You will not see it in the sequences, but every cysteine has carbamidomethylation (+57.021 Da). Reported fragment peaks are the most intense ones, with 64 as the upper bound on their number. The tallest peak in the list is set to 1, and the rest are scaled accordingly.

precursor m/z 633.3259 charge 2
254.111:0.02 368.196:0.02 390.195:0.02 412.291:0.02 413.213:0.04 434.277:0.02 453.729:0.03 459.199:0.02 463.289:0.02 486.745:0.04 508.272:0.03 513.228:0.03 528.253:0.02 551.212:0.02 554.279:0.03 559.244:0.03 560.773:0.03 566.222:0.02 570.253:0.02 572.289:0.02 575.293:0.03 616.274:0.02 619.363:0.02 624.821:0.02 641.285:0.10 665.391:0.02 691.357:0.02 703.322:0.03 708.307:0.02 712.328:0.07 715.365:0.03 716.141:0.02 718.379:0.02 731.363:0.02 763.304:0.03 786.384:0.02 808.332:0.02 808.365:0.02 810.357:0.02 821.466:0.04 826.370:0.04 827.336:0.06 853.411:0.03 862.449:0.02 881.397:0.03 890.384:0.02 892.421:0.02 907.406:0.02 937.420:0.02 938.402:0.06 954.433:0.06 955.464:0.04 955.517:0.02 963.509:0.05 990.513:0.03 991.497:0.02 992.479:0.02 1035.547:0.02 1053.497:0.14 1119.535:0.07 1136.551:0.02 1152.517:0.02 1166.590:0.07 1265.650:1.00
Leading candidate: unassigned
Neutral mass: 1264.637 Da

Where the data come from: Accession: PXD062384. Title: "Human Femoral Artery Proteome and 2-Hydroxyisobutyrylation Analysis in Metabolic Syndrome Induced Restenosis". This one is from Homo sapiens. Cleaved with trypsin. Measurements were performed with timsTOF Pro as the instrument. Fragment m/z values are singly charged equivalents where a charge could be assigned, and as recorded otherwise.